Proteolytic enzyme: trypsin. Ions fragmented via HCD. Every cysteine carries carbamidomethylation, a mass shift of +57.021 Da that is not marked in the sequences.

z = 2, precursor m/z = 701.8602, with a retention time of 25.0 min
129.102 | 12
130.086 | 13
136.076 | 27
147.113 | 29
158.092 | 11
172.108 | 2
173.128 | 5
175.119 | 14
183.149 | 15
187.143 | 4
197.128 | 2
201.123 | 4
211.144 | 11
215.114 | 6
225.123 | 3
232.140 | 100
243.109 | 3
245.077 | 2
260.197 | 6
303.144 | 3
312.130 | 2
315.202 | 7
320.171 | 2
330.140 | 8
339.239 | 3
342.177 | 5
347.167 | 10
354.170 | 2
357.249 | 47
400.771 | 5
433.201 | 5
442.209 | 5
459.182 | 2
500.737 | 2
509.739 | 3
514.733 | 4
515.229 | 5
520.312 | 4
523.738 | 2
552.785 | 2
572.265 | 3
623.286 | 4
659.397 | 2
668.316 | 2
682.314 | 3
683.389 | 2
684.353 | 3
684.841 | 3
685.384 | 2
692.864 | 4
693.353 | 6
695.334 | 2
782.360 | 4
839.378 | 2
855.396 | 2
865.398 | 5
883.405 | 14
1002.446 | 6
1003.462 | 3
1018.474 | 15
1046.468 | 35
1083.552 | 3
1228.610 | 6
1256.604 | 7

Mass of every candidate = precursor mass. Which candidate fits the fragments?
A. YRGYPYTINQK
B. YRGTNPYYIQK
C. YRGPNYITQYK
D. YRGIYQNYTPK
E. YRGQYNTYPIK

E, sequence YRGQYNTYPIK.

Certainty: very high
Ions assigned: 147.113 y1, 260.197 y2, 357.249 y3, 520.312 y4, 1083.552 y9, 320.171 b2, 668.316 b5, 782.360 b6, 883.405 b7, 442.209 b7(2+), 1046.468 b8, 523.738 b8(2+), 572.265 b9(2+), 1256.604 b10, 129.102 y1-18, 130.086 y1-17, 339.239 y3-18, 303.144 b2-17, 865.398 b7-18, 433.201 b7-18(2+), 514.733 b8-18(2+), 515.229 b8-17(2+), 1018.474 a8, 1228.610 a10, 693.353 prec-17(2+), 183.149 internal PI-28, 211.144 internal PI, 136.076 imm(Y)